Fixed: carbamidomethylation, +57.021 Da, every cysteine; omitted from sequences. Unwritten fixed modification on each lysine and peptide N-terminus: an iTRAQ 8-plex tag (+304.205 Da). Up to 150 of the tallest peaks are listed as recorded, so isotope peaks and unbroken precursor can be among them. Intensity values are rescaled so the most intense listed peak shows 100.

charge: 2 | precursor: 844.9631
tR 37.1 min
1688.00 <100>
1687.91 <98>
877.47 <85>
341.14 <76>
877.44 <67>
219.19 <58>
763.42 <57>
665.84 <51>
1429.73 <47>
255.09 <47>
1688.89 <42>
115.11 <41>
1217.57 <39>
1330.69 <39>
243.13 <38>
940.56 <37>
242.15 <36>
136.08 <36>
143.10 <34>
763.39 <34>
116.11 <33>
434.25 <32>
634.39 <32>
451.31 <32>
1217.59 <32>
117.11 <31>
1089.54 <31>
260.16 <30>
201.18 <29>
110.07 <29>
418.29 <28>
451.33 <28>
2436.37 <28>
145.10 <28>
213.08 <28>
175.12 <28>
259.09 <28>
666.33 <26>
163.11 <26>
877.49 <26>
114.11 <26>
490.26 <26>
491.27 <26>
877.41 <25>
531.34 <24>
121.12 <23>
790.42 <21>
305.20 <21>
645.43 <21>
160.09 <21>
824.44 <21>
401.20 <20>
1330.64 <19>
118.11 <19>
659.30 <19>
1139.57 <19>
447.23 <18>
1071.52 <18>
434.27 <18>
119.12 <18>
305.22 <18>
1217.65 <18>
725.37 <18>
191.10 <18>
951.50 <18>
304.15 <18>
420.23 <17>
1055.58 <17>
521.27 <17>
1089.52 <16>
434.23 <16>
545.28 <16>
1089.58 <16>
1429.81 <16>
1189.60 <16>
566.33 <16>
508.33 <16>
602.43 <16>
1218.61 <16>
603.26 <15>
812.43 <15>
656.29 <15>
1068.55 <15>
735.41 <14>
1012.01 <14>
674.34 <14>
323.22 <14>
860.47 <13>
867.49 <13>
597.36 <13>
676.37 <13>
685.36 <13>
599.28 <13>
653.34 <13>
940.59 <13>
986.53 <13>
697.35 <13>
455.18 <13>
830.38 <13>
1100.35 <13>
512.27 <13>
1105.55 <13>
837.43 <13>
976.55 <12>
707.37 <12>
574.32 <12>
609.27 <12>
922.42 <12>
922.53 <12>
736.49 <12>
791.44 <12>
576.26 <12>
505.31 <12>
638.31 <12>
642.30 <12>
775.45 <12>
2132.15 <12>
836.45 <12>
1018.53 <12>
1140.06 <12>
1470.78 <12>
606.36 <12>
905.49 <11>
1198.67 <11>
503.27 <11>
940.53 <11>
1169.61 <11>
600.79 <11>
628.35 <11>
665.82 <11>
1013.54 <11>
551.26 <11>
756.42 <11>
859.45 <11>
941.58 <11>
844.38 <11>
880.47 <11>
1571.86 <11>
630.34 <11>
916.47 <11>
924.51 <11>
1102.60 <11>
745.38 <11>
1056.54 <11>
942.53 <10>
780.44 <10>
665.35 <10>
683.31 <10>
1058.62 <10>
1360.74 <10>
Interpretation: ESLENPDQLVQL (confidence 0.99)
Molecular formula: C66[13C]7H121N18[15N]O26; Calculated monoisotopic mass: 1687.8935 Da; Precursor mass error: +10.7 ppm; Matched intensity: 21%; Backbone bonds with an ion: 8 of 11; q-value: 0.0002; Protein: Transcription initiation factor TFIID subunit 8 (Ahy_A04g017508, A0A445DBA7); Residues: 369-380; Organism: Arachis hypogaea; Observed mass: 1687.912 Da; Residues the ladder does not order: S2-L3, P6-D7, Q11-L12
Annotated peaks:
mz,ion
260.16,y2
434.25,b1
634.39,b3
763.42,b4
877.47,b5
1089.54,b7
1217.59,b8
1330.69,b9
1429.73,b10
243.13,y2-NH3
859.45,b5-H2O
1071.52,b7-H2O
1189.60,a8
836.45,precursor-NH3²⁺
114.11,tag reporter
115.11,tag reporter
116.11,tag reporter
117.11,tag reporter
118.11,tag reporter
119.12,tag reporter
121.12,tag reporter
1218.61,b8+i

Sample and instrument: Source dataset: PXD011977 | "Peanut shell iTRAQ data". The sample analysed here came from Arachis hypogaea. Conditions of this sample: run type: fraction series; material: shell; extract: high-pH reversed-phase peptide fraction; itraq channels: mixed treatment conditions. Digestion was done with trypsin. Analysis was carried out on TripleTOF 5600.